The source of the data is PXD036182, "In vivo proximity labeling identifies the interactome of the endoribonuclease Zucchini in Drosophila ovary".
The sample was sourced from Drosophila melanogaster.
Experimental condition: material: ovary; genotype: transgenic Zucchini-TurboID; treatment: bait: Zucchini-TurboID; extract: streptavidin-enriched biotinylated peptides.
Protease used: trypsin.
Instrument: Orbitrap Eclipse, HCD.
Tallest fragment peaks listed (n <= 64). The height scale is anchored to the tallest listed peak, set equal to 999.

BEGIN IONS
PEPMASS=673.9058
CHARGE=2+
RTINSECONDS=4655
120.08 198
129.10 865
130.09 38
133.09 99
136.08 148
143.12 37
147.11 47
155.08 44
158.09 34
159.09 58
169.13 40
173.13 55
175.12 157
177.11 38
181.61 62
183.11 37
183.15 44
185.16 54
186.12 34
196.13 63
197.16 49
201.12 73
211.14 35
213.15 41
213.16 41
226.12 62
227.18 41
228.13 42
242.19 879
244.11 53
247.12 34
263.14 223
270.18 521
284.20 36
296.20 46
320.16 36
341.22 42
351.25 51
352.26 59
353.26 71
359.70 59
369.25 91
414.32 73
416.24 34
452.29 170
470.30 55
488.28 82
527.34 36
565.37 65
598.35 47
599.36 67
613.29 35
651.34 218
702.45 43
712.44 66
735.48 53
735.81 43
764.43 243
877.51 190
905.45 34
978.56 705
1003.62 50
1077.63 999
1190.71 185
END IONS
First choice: [Carbamidomethyl]-VLVTLLYALER [0.80]
Identified fragments:
- y9, 1077.63
- a2, 242.19
- a1, 129.10
- y8, 978.56
- b2, 270.18
- y6, 764.43
- y5, 651.34
- y7, 877.51
- y10, 1190.71
- b4-18, 452.29
- y1, 175.12
- immonium Y, 136.08
- b3, 369.25
- y4, 488.28
- internal-VT, 201.12
- b5-18, 565.37
- b4, 470.30
- internal-VT-28, 173.13
- internal-LV-28, 185.16
- internal-LL, 227.18
- internal-LV, 213.16
- internal-VT-18, 183.11
- y1-17, 158.09